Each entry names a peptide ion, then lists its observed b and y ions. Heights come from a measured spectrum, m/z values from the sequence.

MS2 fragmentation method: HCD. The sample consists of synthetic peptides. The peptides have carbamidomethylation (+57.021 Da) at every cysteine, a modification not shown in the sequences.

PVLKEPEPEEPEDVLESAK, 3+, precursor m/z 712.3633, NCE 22
-----
1342.637 5 y12
1148.583 29 b10
1116.542 11 y10
1019.541 15 b9
1019.515 15 y18²⁺
987.499 66 y9
969.981 37 y17²⁺
915.954 4 b16²⁺
913.439 9 y16²⁺
890.447 8 y8
849.391 2 y15²⁺
793.445 33 b7
784.870 3 y14²⁺
761.404 8 y7
745.357 4 b13²⁺
687.843 5 b12²⁺
671.822 69 y12²⁺
646.377 4 y6
623.322 5 b11²⁺
574.795 100 b10²⁺
567.350 5 b5
558.775 6 y10²⁺
547.309 6 y5
510.274 29 b9²⁺
494.253 98 y9²⁺
445.753 7 b8²⁺
438.307 3 b4
434.225 4 y4
397.226 10 b7²⁺
310.213 3 b3
305.182 5 y3
197.128 19 b2
147.113 2 y1
-----

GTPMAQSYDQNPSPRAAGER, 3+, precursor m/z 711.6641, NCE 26
-----
987.958 35 y18²⁺
939.432 27 y17²⁺
873.911 100 y16²⁺
838.393 62 y15²⁺
774.363 80 y14²⁺
730.847 23 y13²⁺
649.316 14 y12²⁺
591.802 18 y11²⁺
470.752 4 y9²⁺
458.207 4 b5
175.119 3 y1
-----

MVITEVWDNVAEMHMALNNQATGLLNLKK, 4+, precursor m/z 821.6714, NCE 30
-----
1765.974 2 y16
1628.915 3 y15
1497.875 6 y14
1470.739 2 y26²⁺
1426.838 5 y13
1420.215 2 y25²⁺
1355.694 7 y24²⁺
1313.754 6 y12
1306.160 21 y23²⁺
1213.120 25 y22²⁺
1199.711 6 y11
1155.606 14 y21²⁺
1098.585 10 y20²⁺
1085.668 7 y10
1049.051 33 y19²⁺
1018.523 3 y27³⁺
1013.532 10 y18²⁺
957.609 31 y9
949.011 7 y17²⁺
904.132 2 y24³⁺
886.572 36 y8
883.491 10 y16²⁺
871.109 5 y23³⁺
859.438 2 b7
828.381 4 b14²⁺
814.961 4 y15²⁺
809.082 3 y22³⁺
785.524 21 y7
728.503 5 y6
713.922 2 y13²⁺
673.359 6 b6
657.380 2 y12²⁺
615.419 12 y5
600.359 4 y11²⁺
574.291 8 b5
543.338 3 y10²⁺
502.335 11 y4
479.308 2 y9²⁺
445.248 9 b4
443.790 4 y8²⁺
393.266 2 y7²⁺
388.292 5 y3
296.196 4 y8³⁺
275.208 10 y2
231.116 100 b2
147.113 8 y1
-----

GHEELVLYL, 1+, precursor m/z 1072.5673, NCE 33
-----
941.473 5 b8
778.409 23 b7
665.325 81 b6
566.257 100 b5
453.173 90 b4
324.130 51 b3
295.165 2 y2
195.088 50 b2
-----

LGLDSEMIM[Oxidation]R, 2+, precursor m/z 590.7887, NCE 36
-----
1067.486 46 y9
1010.465 12 y8
897.380 100 y7
782.354 83 y6
746.339 4 b7
695.321 31 y5
566.279 49 y4
435.238 25 y3
399.224 15 b4
322.154 20 y2
284.197 11 b3
175.119 41 y1
171.113 82 b2
-----

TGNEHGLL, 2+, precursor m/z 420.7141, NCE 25
-----
739.373 100 y7
709.326 100 b7
682.352 72 y6
596.242 31 b6
568.309 13 y5
539.221 11 b5
439.266 19 y4
402.162 2 b4
370.190 7 y7²⁺
355.167 16 b7²⁺
302.207 2 y3
298.625 12 b6²⁺
273.119 5 b3
270.114 2 b5²⁺
245.186 8 y2
159.076 61 b2
132.102 92 y1
-----

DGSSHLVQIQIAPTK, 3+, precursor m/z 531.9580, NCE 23
-----
1178.616 1 b11
1065.532 7 b10
997.604 1 y9
937.474 16 b9
898.536 4 y8
824.390 63 b8
770.477 29 y7
739.920 2 y14²⁺
724.381 1 b14²⁺
711.409 9 y13²⁺
696.331 31 b7
667.893 4 y12²⁺
657.393 69 y6
625.330 3 b12²⁺
624.377 1 y11²⁺
597.263 9 b6
589.812 12 b11²⁺
533.270 39 b10²⁺
529.334 100 y5
499.306 2 y9²⁺
484.179 2 b5
469.241 36 b9²⁺
449.771 9 y8²⁺
416.250 58 y4
412.698 86 b8²⁺
385.742 27 y7²⁺
348.669 10 b7²⁺
345.213 39 y3
329.200 19 y6²⁺
299.135 1 b6²⁺
265.171 5 y5²⁺
260.088 3 b3
248.160 2 y2
208.629 1 y4²⁺
173.056 7 b2
147.113 5 y1
-----